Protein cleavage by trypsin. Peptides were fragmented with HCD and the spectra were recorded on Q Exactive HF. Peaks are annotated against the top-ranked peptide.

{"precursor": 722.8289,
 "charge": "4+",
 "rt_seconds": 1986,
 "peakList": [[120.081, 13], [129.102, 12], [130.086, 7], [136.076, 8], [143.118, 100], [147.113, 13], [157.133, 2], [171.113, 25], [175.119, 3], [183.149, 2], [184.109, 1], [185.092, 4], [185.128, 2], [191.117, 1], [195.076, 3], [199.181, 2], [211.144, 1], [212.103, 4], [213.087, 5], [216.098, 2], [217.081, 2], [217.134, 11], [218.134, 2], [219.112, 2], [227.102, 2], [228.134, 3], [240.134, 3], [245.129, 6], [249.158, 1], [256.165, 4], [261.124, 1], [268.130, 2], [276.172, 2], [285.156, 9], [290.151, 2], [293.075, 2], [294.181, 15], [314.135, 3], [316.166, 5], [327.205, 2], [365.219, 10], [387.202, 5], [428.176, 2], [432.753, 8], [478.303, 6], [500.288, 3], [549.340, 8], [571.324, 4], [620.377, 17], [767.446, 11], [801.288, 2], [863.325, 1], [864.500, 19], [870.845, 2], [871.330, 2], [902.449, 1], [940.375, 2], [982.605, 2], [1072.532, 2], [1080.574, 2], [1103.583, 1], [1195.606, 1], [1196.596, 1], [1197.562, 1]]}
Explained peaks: 147.11 y1 +K | 294.18 y2 +F | 365.22 y3 +A | 478.30 y4 +L | 549.34 y5 +A | 620.38 y6 +A | 767.45 y7 +F | 864.50 y8 +P | 432.75 y8++ | 1080.57 y10 +SE | 1195.61 y11 +D | 171.11 b2 +GI | 285.16 b3 +N | 129.10 y1-H2O | 130.09 y1-NH3 | 276.17 y2-H2O | 268.13 b3-NH3 | 143.12 a2 | 157.13 internal-AL-CO | 184.11 internal-NP-CO | 185.09 internal-PD-CO | 185.13 internal-AL | 191.12 internal-FA-CO | 212.10 internal-NP | 213.09 internal-PD | 216.10 internal-TN | 217.08 internal-DT | 217.13 internal-PF-CO | 219.11 internal-FA | 227.10 internal-EP | 228.13 internal-IN | 245.13 internal-PF | 256.17 internal-AAL | 290.15 internal-FAA | 314.14 internal-PDT | 316.17 internal-PFA | 327.21 internal-AALA | 387.20 internal-PFAA | 428.18 internal-NPDT | 500.29 internal-PFAAL | 571.32 internal-PFAALA | 120.08 imm. F | 218.13 internal-PF-CO M+1
Hits:
* GINPDTNEEDHREADDSEPFAALAFK (confidence 99%)
Mods: none
Bonds covered: 12 of 25
Measured neutral mass: 2887.286 Da
Order taken from the database: G1-I2, P4-D15, S17-E18